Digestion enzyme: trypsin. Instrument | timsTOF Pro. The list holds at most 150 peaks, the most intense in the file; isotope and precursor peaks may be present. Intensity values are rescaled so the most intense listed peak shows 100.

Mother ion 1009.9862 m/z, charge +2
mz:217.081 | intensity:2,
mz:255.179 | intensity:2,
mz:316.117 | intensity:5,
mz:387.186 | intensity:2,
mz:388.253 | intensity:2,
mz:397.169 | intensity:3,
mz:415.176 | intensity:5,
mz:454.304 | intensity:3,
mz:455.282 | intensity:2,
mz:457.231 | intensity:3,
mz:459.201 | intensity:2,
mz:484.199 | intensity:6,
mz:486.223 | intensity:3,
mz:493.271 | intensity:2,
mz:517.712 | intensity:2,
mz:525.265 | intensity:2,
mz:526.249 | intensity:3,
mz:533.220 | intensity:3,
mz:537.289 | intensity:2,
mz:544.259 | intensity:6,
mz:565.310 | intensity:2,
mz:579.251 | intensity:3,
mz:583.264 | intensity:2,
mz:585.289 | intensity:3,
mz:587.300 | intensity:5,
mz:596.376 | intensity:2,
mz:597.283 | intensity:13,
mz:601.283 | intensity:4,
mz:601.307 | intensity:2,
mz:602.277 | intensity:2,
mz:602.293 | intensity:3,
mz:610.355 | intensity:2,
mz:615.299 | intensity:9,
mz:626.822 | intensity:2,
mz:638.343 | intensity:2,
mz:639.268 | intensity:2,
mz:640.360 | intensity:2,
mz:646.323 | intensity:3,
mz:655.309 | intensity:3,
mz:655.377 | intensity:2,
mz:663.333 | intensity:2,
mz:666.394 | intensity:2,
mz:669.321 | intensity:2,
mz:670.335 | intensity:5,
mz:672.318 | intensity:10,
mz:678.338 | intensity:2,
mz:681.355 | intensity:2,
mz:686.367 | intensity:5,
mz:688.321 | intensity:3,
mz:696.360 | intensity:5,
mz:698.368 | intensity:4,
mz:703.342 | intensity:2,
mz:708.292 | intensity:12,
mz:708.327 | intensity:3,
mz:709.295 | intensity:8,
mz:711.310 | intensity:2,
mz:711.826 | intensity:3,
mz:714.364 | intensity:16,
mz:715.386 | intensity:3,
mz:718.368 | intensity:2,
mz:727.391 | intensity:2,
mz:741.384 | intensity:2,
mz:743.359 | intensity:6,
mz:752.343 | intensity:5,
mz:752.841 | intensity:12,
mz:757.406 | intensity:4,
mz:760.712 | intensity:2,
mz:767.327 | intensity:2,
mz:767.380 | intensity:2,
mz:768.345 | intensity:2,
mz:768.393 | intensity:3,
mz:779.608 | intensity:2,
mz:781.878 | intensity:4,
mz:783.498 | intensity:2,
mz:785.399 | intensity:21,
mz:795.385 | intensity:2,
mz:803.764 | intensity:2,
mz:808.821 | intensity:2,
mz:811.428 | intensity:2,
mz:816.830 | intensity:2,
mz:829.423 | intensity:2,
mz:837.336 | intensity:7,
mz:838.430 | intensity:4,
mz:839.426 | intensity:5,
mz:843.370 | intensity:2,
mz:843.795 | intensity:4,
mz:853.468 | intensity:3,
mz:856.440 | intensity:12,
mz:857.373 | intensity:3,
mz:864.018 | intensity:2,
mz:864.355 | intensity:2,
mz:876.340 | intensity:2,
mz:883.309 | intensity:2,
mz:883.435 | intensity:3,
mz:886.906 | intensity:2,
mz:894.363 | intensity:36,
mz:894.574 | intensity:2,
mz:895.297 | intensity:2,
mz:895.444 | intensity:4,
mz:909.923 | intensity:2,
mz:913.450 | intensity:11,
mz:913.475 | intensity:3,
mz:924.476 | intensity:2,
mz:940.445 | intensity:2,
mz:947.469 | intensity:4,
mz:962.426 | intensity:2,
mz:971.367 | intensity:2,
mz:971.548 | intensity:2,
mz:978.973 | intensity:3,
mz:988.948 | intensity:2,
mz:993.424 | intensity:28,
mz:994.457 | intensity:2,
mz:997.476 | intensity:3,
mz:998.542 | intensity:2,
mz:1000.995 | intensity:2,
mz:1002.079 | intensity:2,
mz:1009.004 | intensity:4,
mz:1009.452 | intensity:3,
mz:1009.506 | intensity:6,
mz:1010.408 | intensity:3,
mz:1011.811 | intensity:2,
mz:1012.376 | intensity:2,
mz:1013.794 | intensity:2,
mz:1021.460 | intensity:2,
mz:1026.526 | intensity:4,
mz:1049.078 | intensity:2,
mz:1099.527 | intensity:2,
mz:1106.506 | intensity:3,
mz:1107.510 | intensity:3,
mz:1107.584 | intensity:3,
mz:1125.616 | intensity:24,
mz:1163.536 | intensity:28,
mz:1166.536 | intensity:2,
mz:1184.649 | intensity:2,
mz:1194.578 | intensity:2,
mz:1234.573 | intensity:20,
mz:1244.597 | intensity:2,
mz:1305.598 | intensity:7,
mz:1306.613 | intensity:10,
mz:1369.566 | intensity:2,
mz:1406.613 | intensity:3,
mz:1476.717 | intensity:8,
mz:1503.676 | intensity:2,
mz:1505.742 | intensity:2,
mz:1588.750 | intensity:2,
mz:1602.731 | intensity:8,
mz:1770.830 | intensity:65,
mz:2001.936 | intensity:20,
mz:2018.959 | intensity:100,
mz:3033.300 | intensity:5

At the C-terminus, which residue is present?
Arginine [R].

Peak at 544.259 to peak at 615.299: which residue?
A gap of 71.040 fits alanine (A), residue mass 71.037.

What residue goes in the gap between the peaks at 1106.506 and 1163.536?
They sit 57.030 apart, and that matches glycine (G) (residue mass 57.021).

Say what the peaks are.
579.251 -> y4, 708.292 -> y5 +E, 837.336 -> y6 +E, 894.363 -> y7 +G, 993.424 -> y8 +V, 1106.506 -> y9 +L, 1163.536 -> y10 +G, 1234.573 -> y11 +A, 1305.598 -> y12 +A, 909.923 -> y17^2+, 544.259 -> b5, 615.299 -> b6 +A, 714.364 -> b7 +V, 785.399 -> b8 +A, 856.440 -> b9 +A, 913.475 -> b10 +G, 1026.526 -> b11 +L, 1125.616 -> b12 +V, 876.340 -> y7-18, 1099.527 -> y10-64, 526.249 -> b5-18, 597.283 -> b6-18, 696.360 -> b7-18, 767.380 -> b8-18, 838.430 -> b9-18, 895.444 -> b10-18, 1107.584 -> b12-18, 587.300 -> a6, 686.367 -> a7, 757.406 -> a8, 998.542 -> a11, 1000.995 -> p-18^2+, 2018.959 -> p, 709.295 -> y5 iso1, 1107.510 -> y9 iso1

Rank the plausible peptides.
LSVDEAVAAGLVGEEM(+15.99)QER
ID confidence: 99%
Runners-up: none

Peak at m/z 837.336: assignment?
The peak at m/z 837.336 is assigned to y6, which represents the last 6 residues (EEMQER), charge 1+.

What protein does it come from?
Epiplakin 1 (EPPK1, A0A3Q1LMV9), residues 1947 to 1965.

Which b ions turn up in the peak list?
b5, b6, b7, b8, b9, b10, b11 and b12.

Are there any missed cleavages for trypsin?
No missed sites.